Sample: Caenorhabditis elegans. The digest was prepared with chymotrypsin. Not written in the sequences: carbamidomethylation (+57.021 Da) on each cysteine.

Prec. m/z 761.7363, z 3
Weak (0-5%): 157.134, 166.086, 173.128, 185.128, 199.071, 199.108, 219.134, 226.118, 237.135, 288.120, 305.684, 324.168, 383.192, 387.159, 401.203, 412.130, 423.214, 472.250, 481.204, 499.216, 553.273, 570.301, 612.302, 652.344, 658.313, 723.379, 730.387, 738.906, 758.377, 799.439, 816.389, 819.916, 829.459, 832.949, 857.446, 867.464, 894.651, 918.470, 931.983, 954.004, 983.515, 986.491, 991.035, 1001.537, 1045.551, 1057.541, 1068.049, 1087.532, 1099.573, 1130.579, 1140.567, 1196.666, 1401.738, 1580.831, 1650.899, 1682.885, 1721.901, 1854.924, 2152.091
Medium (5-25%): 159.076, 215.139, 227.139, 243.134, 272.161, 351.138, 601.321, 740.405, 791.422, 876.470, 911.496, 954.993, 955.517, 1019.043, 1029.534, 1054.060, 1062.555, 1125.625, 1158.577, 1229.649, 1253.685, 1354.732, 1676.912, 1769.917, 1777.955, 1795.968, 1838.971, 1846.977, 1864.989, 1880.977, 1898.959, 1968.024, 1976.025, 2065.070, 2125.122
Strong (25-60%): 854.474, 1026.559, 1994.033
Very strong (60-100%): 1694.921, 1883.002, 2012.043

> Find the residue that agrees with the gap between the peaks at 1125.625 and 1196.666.
A difference of 71.041 is observed; it matches alanine (A), residue mass 71.037.

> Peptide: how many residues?
Its length is 23 residues.

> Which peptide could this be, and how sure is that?
SAIESTPSRTGAVATPRPEVGSL - 99%

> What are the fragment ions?
219.134 y2 +SL, 601.321 y6, 854.474 y8 +PR, 955.517 y9 +T, 1026.559 y10 +A, 1125.625 y11 +V, 1196.666 y12 +A, 1253.685 y13 +G, 1354.732 y14 +T, 799.439 y16++ +SR, 1694.921 y17 +P, 1795.968 y18 +T, 1883.002 y19 +S, 2012.043 y20 +E, 2125.122 y21 +I, 159.076 b2 +SA, 272.161 b3 +I, 401.203 b4 +E, 1087.532 b11, 1158.577 b12 +A, 1682.885 b17, 954.993 b19++ +PE, 2065.070 b21 +VG, 2152.091 b22 +S, 1580.831 y16-NH3, 1676.912 y17-H2O, 1777.955 y18-H2O, 1864.989 y19-H2O, 1994.033 y20-H2O, 1054.060 y21-H2O++, 383.192 b4-H2O, 1140.567 b12-H2O, 1068.049 b22-NH3++, 1130.579 a12, 157.134 int. AI-CO, 185.128 int. AI, 199.108 int. TP, 215.139 int. IE-CO, 243.134 int. IE, 570.301 int. PSRTGA